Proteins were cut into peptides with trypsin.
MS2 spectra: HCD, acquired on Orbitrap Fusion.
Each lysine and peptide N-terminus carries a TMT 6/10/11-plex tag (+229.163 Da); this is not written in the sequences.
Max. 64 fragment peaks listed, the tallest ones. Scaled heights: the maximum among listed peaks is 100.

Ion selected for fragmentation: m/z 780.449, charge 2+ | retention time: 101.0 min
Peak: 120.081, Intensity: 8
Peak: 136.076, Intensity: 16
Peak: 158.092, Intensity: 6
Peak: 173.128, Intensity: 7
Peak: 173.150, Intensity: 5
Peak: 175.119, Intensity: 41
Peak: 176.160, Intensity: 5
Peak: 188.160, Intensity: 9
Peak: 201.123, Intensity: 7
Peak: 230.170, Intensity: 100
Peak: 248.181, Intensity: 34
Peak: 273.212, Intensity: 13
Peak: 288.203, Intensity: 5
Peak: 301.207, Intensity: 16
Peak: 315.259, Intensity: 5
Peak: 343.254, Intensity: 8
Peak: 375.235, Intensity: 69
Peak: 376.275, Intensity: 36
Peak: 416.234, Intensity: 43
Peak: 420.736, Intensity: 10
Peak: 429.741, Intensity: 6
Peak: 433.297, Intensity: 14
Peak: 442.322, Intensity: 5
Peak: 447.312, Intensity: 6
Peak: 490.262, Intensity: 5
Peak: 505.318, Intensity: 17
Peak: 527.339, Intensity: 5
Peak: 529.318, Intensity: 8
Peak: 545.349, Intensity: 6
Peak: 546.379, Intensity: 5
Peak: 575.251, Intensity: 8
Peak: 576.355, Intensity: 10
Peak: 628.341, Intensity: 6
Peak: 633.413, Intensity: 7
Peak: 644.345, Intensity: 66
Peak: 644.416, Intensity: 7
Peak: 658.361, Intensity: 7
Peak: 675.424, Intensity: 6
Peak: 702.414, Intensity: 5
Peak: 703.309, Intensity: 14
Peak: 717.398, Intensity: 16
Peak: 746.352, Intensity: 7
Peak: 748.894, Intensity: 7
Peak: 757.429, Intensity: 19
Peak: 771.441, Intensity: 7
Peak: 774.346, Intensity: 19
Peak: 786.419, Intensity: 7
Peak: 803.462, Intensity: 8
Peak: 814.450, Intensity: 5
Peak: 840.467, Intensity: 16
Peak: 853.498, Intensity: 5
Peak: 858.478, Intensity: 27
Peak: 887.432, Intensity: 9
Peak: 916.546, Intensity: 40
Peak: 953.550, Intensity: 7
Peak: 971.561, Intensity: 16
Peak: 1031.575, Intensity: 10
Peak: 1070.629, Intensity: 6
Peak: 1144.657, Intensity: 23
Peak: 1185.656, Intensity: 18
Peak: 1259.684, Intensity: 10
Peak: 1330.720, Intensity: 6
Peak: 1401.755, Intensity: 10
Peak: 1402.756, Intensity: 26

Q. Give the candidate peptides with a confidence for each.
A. ADLDITLVDSIR
Posterior probability: 99%
Also possible: -

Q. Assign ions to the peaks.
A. 175.119 -> y1 | 288.203 -> y2 | 375.235 -> y3 | 490.262 -> y4 | 702.414 -> y6 | 803.462 -> y7 | 916.546 -> y8 | 1031.575 -> y9 | 1144.657 -> y10 | 1259.684 -> y11 | 301.207 -> b1 | 416.234 -> b2 | 529.318 -> b3 | 644.345 -> b4 | 757.429 -> b5 | 858.478 -> b6 | 971.561 -> b7 | 1070.629 -> b8 | 1185.656 -> b9 | 158.092 -> y1-NH3 | 840.467 -> b6-H2O | 953.550 -> b7-H2O | 273.212 -> a1 | 771.441 -> p-H2O 2+ | 173.128 -> SI-CO internal | 201.123 -> SI internal | 230.170 -> whole tag

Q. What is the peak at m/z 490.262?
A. m/z 490.262 is labelled y4, which refers to the last 4 residues (DSIR), charge 1+.

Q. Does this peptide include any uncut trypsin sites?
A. Count: 0.

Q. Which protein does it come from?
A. Glucosylceramidase (Gba1a, Q9VCJ4), residues 532 to 543.

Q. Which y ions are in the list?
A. y1, y2, y3, y4, y6, y7, y8, y9, y10 and y11.